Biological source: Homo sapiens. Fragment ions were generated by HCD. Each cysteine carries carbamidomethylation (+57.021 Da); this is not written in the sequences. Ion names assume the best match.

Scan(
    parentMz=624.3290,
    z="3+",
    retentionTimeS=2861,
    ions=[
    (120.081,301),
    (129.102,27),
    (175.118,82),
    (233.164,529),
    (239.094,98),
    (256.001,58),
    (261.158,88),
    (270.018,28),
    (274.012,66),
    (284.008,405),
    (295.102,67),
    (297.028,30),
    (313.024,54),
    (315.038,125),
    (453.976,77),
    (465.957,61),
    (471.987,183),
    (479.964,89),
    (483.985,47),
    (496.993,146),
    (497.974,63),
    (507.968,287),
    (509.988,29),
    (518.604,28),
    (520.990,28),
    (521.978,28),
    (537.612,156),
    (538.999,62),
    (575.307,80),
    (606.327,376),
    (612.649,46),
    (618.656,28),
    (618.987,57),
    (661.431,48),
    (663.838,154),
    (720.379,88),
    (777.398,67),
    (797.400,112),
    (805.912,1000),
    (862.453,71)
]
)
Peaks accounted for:
175.118  y1 +R
606.327  y10++
663.838  y11++ +D
720.379  y12++ +L
777.398  y13++ +N
518.604  y13+++
805.912  y14++ +G
537.612  y14+++
862.453  y15++ +I
575.307  y15+++
261.158  b2 +FI
233.164  a2
618.656  precursor-NH3+++
120.081  Imm-F
618.987  precursor-NH3+++ isotope
Proposed peptides:
#1 FIGNLDHSVSEVELRR 0.99
Modifications: none | Cleavages seen: 7 of 15 | Species: Homo sapiens | Stretches of unproven order: H7-R15